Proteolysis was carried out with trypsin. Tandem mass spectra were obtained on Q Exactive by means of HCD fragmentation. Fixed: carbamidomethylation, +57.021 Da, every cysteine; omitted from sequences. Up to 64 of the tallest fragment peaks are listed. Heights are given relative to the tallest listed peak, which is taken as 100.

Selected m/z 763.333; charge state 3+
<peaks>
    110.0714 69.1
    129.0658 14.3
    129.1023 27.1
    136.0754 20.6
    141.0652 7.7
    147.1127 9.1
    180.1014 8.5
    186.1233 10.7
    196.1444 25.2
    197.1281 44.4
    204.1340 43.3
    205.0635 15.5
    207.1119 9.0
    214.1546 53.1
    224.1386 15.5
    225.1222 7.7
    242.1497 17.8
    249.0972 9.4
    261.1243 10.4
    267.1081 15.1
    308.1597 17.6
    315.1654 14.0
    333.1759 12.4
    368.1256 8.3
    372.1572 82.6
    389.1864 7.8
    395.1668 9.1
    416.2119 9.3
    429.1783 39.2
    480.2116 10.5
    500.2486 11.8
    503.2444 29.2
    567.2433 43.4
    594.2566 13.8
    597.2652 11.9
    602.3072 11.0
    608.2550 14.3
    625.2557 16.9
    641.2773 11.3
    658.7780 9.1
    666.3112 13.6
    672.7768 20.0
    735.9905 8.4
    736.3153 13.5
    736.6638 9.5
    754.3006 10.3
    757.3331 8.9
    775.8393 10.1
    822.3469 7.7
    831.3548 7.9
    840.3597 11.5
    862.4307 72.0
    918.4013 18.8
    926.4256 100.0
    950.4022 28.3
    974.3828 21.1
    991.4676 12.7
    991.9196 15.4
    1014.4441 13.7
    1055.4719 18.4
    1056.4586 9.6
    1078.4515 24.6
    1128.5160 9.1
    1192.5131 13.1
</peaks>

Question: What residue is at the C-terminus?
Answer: Lysine, written K.

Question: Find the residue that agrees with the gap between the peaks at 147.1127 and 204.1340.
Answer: Observed difference: 57.0213. Matching residue: glycine (G). Residue mass: 57.0215.

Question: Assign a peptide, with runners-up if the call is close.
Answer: {"QLM[Oxidation]GYETEQHEPYVSM[Oxidation]EGK": "99%"}

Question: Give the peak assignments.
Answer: 147.1127 [y1], 204.1340 [y2], 333.1759 [y3], 480.2116 [y4], 567.2433 [y5], 666.3112 [y6], 926.4256 [y8], 1055.4719 [y9], 775.8393 [y13(2+)], 840.3597 [y14(2+)], 950.4022 [y16(2+)], 242.1497 [b2], 389.1864 [b3], 129.1023 [y1-H2O], 186.1233 [y2-H2O], 315.1654 [y3-H2O], 416.2119 [y4-CH4SO], 503.2444 [y5-CH4SO], 862.4307 [y8-CH4SO], 991.4676 [y9-CH4SO], 831.3548 [y14-H2O(2+)], 918.4013 [y16-CH4SO(2+)], 224.1386 [b2-H2O], 225.1222 [b2-NH3], 372.1572 [b3-NH3], 429.1783 [b4-NH3], 1078.4515 [b9-H2O], 608.2550 [b10-H2O(2+)], 672.7768 [b11-H2O(2+)], 214.1546 [a2], 757.3331 [p-H2O(3+)], 205.0635 [M[Oxidation]G internal], 249.0972 [HE-H2O internal], 261.1243 [LM[Oxidation] internal], 267.1081 [HE internal], 368.1256 [M[Oxidation]GY internal], 395.1668 [EQH internal], 594.2566 [PYVSM[Oxidation] internal], 110.0714 [H immonium], 136.0754 [Y immonium]